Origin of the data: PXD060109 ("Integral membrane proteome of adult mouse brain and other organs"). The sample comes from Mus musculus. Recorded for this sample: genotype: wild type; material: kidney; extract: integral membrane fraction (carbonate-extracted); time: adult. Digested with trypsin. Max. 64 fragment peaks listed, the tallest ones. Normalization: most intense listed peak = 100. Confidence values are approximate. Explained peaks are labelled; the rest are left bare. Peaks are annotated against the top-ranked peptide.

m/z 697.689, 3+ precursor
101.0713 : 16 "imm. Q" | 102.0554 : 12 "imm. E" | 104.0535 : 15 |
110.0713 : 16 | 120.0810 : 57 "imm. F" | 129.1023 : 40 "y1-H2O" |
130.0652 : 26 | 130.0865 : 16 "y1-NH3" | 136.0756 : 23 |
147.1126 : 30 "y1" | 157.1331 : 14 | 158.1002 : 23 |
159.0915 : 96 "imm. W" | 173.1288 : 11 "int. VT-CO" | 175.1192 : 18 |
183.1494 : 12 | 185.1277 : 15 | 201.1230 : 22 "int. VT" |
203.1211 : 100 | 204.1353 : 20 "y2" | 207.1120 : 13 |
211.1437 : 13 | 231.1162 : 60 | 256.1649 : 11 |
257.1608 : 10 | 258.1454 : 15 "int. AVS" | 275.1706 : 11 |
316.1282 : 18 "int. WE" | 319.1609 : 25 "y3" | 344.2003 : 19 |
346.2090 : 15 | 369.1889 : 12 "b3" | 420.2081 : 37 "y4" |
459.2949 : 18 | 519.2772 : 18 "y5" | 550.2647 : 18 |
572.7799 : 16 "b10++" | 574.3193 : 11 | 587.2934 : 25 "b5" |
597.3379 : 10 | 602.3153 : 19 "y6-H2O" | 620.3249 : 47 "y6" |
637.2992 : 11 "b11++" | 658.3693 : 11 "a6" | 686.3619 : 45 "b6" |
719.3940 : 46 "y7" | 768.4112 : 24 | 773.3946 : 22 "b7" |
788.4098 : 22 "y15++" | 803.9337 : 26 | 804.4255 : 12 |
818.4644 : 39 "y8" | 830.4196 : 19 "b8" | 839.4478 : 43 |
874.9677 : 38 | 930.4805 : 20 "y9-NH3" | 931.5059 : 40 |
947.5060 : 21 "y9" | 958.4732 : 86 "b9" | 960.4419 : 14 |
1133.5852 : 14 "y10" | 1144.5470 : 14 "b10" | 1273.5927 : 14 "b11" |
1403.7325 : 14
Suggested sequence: RPDFAVSGQWEVVTVTN[Deamidated]GK (prob. 0.99)
Modifications: deamidation on N17
Calculated mass: 2090.0433 Da
Bonds covered: 16 of 18
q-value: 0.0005
Source protein: Flavin-containing monooxygenase 1 (Fmo1, P50285)
Location: 116-134
Taxon: Mus musculus
Precursor neutral mass: 2090.045 Da
Order not shown by the fragments: R1-D3